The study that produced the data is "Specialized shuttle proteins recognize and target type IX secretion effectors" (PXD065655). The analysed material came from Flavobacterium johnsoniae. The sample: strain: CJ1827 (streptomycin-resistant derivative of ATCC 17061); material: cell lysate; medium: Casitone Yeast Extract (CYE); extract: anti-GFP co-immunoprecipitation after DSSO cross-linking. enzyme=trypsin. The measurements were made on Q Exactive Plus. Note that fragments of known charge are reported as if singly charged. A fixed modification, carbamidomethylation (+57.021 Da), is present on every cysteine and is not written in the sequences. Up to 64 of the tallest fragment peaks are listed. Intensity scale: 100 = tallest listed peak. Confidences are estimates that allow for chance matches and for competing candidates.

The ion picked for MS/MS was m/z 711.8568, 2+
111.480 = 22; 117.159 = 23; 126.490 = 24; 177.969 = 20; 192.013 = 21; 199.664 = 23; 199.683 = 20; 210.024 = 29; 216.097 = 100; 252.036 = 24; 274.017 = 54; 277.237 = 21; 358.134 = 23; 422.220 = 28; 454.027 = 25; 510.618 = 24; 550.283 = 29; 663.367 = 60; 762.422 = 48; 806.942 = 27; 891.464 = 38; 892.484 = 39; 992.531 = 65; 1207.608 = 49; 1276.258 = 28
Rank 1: TNNTTEVIQSTSK
Confidence: 0.99
Other possibilities: none
Modifications: none
Formula: C57H99N17O25
Matched intensity: 48%
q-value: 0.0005
What each peak is: {"b2": 216.097, "y4": 422.220, "y5": 550.283, "y6": 663.367, "y7": 762.422, "y8": 891.464, "y9": 992.531, "y11": 1207.608}